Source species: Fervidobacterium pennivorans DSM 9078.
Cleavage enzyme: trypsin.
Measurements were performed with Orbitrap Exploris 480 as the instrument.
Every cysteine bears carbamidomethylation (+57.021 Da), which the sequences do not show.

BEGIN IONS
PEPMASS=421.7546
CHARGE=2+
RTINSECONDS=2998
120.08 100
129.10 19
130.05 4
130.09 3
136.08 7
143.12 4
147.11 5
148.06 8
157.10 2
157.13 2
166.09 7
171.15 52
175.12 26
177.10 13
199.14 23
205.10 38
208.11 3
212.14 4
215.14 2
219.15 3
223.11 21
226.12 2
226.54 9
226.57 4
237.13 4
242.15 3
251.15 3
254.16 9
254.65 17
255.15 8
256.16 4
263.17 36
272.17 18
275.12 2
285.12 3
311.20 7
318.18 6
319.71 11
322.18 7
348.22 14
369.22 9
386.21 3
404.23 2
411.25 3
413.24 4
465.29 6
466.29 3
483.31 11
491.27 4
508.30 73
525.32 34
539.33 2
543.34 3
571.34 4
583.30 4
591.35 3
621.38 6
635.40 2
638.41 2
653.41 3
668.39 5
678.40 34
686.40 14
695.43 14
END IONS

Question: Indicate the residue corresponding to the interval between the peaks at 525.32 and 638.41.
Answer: With a residue mass of 113.08, leucine or isoleucine (L/I) matches the gap of 113.09.

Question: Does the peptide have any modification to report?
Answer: No.

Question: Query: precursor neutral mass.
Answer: It comes to 841.495 Da, via (m/z − 1.00728) × 2.

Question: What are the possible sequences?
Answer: {"FGLPRPR": 0.95}

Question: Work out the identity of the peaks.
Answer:
m/z 175.12: y1
m/z 272.17: y2
m/z 525.32: y4
m/z 263.17: y4^2
m/z 638.41: y5
m/z 319.71: y5^2
m/z 695.43: y6
m/z 348.22: y6^2
m/z 205.10: b2
m/z 318.18: b3
m/z 571.34: b5
m/z 668.39: b6
m/z 254.16: y2-18
m/z 411.25: y3-17
m/z 508.30: y4-17
m/z 254.65: y4-17^2
m/z 621.38: y5-17
m/z 311.20: y5-17^2
m/z 678.40: y6-17
m/z 177.10: a2
m/z 543.34: a5
m/z 413.24: parent-17^2
m/z 120.08: imm(F)

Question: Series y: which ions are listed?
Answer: y1, y2, y4, y5 and y6.

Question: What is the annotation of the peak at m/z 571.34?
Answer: Peak at m/z 571.34, assigned b5: the first 5 residues (FGLPR), charge 1+.